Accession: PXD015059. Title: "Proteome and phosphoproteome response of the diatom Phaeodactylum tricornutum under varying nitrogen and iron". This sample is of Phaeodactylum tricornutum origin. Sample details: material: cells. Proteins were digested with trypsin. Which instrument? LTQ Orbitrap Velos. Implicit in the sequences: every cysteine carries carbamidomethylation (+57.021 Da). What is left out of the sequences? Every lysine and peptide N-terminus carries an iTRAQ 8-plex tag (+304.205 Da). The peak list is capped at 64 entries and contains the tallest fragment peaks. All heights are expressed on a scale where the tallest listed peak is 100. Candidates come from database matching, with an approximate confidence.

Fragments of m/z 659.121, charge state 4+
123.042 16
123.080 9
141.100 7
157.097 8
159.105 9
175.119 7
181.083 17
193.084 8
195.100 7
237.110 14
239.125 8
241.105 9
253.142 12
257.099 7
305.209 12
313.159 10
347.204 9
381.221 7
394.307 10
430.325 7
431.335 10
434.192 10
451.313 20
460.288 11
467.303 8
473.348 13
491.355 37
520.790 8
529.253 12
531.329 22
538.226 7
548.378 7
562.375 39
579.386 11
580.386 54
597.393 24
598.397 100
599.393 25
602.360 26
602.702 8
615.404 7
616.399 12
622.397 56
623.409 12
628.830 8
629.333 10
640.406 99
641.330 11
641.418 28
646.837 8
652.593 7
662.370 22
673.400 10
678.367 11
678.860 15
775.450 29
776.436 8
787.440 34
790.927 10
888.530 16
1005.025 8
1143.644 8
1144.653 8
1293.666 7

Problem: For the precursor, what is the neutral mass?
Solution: Taking the proton mass 1.00728 off the m/z and then multiplying by 4 gives 2632.455 Da.

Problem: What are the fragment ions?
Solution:
y(1)+ 175.119
y(3)+ 347.204
y(4)+ 460.288
y(5)+ 531.329
y(6)+ 602.360
y(7)+ 673.400
y(8)+ 787.440
y(12)+ 1143.644
b(3)+ 662.370
b(4)+ 775.450
b(5)+ 888.530
y(12)+ isotope 1144.653

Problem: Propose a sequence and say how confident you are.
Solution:
  IEDLLSTTDVVSGLVNAAAITAR [99%]

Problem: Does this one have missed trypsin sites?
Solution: No.

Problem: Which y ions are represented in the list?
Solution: y1, y3, y4, y5, y6, y7, y8 and y12.

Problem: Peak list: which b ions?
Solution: b3, b4 and b5.